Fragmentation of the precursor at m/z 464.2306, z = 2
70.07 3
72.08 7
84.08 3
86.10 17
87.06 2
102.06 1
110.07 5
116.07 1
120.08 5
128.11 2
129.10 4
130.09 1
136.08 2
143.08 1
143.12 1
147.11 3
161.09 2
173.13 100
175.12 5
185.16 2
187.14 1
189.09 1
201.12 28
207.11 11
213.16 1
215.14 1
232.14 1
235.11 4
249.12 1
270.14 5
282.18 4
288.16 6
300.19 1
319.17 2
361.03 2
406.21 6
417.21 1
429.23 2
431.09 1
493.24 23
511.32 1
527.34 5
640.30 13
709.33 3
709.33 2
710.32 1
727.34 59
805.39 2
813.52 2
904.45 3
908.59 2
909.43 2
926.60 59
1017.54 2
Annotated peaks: 86.10 (imm L/I) | 120.08 (imm F) | 173.13 (a2) | 175.12 (y1) | 201.12 (b2) | 207.11 (internal-SF-CO) | 232.14 (y2) | 235.11 (internal-SF) | 270.14 (b3-H2O) | 288.16 (b3) | 319.17 (y3) | 406.21 (y4) | 417.21 (b4-H2O) | 493.24 (y5) | 640.30 (y6) | 709.33 (y7-H2O) | 710.32 (y7-NH3) | 727.34 (y7)
Rank 1: SISFSSSGR
Est. probability: 99%
Mods: none
Elemental formula: C38H62N12O15
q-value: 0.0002
Precursor neutral mass: 926.447 Da

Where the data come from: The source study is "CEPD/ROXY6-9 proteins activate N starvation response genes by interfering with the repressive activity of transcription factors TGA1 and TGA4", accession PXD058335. Source organism: Arabidopsis thaliana. The digest was prepared with trypsin. Spectra were acquired on Q Exactive HF. Fragment peaks have been charge-reduced to 1+ wherever their charge could be determined.